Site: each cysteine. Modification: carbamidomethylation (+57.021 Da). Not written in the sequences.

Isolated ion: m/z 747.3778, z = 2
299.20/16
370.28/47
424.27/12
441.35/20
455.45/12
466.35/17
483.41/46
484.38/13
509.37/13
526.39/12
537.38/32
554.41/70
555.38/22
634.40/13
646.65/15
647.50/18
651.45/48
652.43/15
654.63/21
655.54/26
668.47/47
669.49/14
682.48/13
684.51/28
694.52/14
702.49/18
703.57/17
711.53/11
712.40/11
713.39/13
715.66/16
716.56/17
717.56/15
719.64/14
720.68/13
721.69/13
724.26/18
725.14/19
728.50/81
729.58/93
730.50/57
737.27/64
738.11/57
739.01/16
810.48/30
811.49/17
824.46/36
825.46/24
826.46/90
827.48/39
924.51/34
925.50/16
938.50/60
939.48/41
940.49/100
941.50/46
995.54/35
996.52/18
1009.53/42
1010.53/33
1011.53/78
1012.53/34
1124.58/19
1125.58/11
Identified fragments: y6 at 713.39, y7 +P[Oxidation] at 826.46, y8 +N at 940.49, y9 +A at 1011.53, y10 +L at 1124.58, y12++ +NA at 655.54, b3 +AIN at 299.20, b4 +A at 370.28, b5 +L at 483.41, b6 +A at 554.41, b7 +N at 668.47, b5-NH3 at 466.35, b6-NH3 at 537.38, a5 at 455.45, a6 at 526.39, b5 isotope at 484.38, b6 isotope at 555.38, b7 isotope at 669.49, y7 isotope at 827.48, y8 isotope at 941.50, y9 isotope at 1012.53, y10 isotope at 1125.58
Shortlist: {"AINALANP[Oxidation]TTNSYK": "favoured, 70%"}
Observed mass: 1492.741 Da

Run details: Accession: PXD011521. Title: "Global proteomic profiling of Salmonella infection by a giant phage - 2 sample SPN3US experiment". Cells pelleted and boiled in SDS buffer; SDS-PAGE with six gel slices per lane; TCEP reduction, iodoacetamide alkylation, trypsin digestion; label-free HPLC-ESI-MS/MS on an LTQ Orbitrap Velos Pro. For digestion, trypsin was used. Instrument | LTQ Orbitrap Velos. The fragment scans are low resolution (about ±0.5 m/z).